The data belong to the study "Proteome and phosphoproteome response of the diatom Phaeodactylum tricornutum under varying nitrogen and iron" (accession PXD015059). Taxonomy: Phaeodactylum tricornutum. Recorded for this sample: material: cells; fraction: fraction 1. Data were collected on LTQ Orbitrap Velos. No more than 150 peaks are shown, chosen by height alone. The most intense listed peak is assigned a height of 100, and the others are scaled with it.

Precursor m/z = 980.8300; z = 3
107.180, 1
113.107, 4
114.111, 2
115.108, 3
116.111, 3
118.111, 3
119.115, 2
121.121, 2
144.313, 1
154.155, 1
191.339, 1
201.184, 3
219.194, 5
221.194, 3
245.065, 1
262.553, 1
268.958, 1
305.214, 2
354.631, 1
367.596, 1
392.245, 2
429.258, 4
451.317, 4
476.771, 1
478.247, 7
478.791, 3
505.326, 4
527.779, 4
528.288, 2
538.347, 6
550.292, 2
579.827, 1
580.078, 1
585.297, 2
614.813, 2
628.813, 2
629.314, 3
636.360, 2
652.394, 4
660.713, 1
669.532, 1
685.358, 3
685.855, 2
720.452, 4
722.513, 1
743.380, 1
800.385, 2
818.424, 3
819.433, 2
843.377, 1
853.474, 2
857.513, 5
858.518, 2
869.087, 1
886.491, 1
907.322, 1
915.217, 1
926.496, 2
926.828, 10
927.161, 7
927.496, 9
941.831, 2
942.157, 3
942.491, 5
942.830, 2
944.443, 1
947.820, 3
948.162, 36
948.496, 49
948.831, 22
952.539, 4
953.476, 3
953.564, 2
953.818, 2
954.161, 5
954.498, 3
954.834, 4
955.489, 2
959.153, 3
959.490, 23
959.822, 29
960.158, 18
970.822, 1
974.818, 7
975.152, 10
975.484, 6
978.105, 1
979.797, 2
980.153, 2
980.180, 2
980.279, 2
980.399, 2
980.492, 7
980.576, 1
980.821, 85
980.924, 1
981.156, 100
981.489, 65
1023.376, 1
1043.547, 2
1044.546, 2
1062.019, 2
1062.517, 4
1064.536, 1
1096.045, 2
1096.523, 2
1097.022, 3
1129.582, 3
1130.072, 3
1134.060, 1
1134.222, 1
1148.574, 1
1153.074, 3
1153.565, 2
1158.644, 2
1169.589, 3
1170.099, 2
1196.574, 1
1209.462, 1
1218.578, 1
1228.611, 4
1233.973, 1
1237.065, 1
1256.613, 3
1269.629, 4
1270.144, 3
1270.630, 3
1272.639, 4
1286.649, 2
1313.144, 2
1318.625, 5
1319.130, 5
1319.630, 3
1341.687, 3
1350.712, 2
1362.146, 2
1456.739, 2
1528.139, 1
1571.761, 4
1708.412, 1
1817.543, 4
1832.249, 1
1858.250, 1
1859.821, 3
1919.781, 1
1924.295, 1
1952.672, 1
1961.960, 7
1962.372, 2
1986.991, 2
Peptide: [iTRAQ8plex]-SIFSNVM[Oxidation]ELDDISDVHS[Phospho]LSK[iTRAQ8plex]
Confidence: very high, 99%
Formula: C110[13C]14H203N30[15N]2O45PS | Precursor error: +7.9 ppm | Matched intensity: 74% | Bonds covered: 16 of 19 | Precursor neutral mass: 2939.468 Da | Residues the ladder does not order: S4-N5, M7-E8, S17-L18
Fragment matches: 113.107 = reporter ion | 114.111 = reporter ion | 115.108 = reporter ion | 116.111 = reporter ion | 118.111 = reporter ion | 119.115 = reporter ion | 121.121 = reporter ion | 305.214 = cleaved tag | 392.245 = b1 | 429.258 = y5-H3PO4²⁺ | 451.317 = y1 | 478.247 = y5²⁺ | 478.791 = y6-H3PO4²⁺ | 505.326 = b2 | 527.779 = y6²⁺ | 528.288 = y6²⁺ M+1 | 538.347 = y2 | 579.827 = y8-H3PO4²⁺ | 585.297 = y7²⁺ | 628.813 = y8²⁺ | 629.314 = y8²⁺ M+1 | 636.360 = y9-H3PO4²⁺ | 652.394 = b3 | 685.358 = y9²⁺ | 685.855 = y9²⁺ M+1 | 720.452 = y4-H3PO4 | 800.385 = y11²⁺ | 818.424 = y4 | 819.433 = y4 M+1 | 853.474 = b5 | 857.513 = y5-H3PO4 | 858.518 = y5-H3PO4 M+1 | 948.162 = prec-H3PO4³⁺ | 948.496 = prec-H3PO4³⁺ M+1 | 948.831 = prec-H3PO4³⁺ M+2 | 952.539 = b6 | 955.489 = y5 | 959.490 = prec-CH4SO³⁺ | 959.822 = prec-CH4SO³⁺ M+1 | 960.158 = prec-CH4SO³⁺ M+2 | 974.818 = prec-H2O³⁺ | 975.152 = prec-H2O³⁺ M+1 | 975.484 = prec-H2O³⁺ M+2 | 980.821 = prec³⁺ | 981.156 = prec³⁺ M+1 | 981.489 = prec³⁺ M+2 | 1062.019 = b16²⁺ | 1062.517 = b16²⁺ M+1 | 1096.045 = y17-H3PO4²⁺ | 1096.523 = b17-H3PO4²⁺ | 1097.022 = b17-H3PO4²⁺ M+1 | 1153.074 = b18-H3PO4²⁺ | 1153.565 = b18-H3PO4²⁺ M+1 | 1158.644 = y8-H3PO4 | 1169.589 = y7 | 1196.574 = b19-H3PO4²⁺ | 1218.578 = y18²⁺ | 1228.611 = b8 | 1237.065 = b19-NH3²⁺ | 1256.613 = y8 | 1341.687 = b9 | 1456.739 = b10 | 1571.761 = b11